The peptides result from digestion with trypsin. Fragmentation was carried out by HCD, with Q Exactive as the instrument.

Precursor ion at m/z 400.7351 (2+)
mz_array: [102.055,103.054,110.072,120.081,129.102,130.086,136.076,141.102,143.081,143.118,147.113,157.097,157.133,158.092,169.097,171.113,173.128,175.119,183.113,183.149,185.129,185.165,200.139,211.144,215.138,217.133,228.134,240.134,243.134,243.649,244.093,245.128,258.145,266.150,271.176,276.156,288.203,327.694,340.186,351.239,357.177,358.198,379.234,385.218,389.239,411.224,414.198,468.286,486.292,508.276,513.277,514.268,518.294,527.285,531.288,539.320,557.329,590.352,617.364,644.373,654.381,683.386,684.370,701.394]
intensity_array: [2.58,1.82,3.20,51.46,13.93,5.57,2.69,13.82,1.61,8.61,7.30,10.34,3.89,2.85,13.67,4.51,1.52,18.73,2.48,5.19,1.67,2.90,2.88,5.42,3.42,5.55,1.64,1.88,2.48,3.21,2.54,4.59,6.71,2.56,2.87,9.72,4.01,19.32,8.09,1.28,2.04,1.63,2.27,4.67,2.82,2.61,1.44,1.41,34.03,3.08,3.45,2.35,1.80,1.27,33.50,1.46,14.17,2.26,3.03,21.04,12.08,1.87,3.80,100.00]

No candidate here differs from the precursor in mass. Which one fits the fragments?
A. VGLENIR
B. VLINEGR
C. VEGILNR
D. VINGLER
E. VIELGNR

A (VGLENIR). How many b and y ions does each candidate match? 7 for A, 2 for B, 2 for C, 2 for D and 2 for E.

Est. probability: 99%
Ion assignments: y6 (701.394), y4 (531.288), y5 (644.373), y1 (175.119), a2 (129.102), b2 (157.097), internal GL-28 (143.118), y3-17 (385.218), internal GL (171.113), y2 (288.203), y6-17 (684.370), y4-18 (513.277), internal LE-28 (215.138), internal NI-28 (200.139), y2-17 (271.176), y1-17 (158.092), immonium E (102.055), y4^2 (266.150), internal EN (244.093), internal LE (243.134), internal LEN (357.177), y6-18 (683.386), internal NI (228.134), internal GLEN (414.198)